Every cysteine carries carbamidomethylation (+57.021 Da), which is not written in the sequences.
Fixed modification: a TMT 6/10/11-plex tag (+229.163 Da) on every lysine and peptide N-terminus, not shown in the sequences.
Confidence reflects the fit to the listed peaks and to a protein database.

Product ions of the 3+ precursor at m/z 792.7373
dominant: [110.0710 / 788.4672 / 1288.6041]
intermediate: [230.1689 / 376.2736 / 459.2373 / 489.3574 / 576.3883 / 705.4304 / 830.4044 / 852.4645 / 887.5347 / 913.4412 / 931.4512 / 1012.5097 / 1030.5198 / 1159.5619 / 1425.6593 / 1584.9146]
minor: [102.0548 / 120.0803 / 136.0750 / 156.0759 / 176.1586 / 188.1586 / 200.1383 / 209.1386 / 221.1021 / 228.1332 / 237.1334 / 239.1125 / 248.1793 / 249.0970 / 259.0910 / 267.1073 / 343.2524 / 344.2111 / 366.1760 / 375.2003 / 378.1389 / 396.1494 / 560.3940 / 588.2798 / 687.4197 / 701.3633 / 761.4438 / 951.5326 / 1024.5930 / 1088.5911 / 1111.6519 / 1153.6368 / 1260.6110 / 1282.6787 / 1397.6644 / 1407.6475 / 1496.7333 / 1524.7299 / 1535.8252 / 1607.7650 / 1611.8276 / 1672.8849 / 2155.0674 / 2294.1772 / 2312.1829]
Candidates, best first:
1. NDELETVEEHVM(ox)ESLK - 99%
Modified residues: oxidation on M12; Elemental formula: C95[13C]8H168N22[15N]2O37S; Precursor error: -1.3 ppm; Cleavages seen: 15 of 15; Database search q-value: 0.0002; Source protein: Very long-chain specific acyl-CoA dehydrogenase, mitochondrial (NEMVEDRAFT_v1g226991, A7SA87); Protein positions: 48-63; Taxon: Nematostella vectensis; Precursor neutral mass: 2375.190 Da; Residues the ladder does not order: none
Peak labels: 102.0548 imm(E) | 110.0710 imm(H) | 209.1386 internal-HV-CO | 230.1689 intact tag | 237.1334 internal-HV | 239.1125 internal-EH-CO | 249.0970 internal-EH-H2O | 259.0910 internal-EE | 267.1073 internal-EH | 344.2111 b1 | 366.1760 internal-EHV | 376.2736 y1 | 378.1389 internal-EEH-H2O | 396.1494 internal-EEH | 459.2373 b2 | 489.3574 y2 | 576.3883 y3 | 588.2798 b3 | 687.4197 y4-H2O | 701.3633 b4 | 705.4304 y4 | 788.4672 y5-CH4SO | 830.4044 b5 | 852.4645 y5 | 887.5347 y6-CH4SO | 913.4412 b6-H2O | 931.4512 b6 | 951.5326 y6 | 1012.5097 b7-H2O | 1024.5930 y7-CH4SO | 1030.5198 b7 | 1088.5911 y7 | 1153.6368 y8-CH4SO | 1159.5619 b8 | 1260.6110 a9 | 1282.6787 y9-CH4SO | 1288.6041 b9 | 1397.6644 a10 | 1407.6475 b10-H2O | 1425.6593 b10 | 1496.7333 a11 | 1524.7299 b11 | 1607.7650 b12-CH4SO | 1611.8276 y12-CH4SO

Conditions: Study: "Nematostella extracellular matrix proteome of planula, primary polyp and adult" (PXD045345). Taxonomy: Nematostella vectensis. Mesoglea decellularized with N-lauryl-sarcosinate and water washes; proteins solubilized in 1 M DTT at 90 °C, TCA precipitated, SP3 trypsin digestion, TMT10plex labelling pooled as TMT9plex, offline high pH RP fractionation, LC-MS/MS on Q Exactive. Conditions of this sample: material: decellularized mesoglea (extracellular matrix). Peptides were generated by digestion with trypsin. The mass spectrometer was Q Exactive.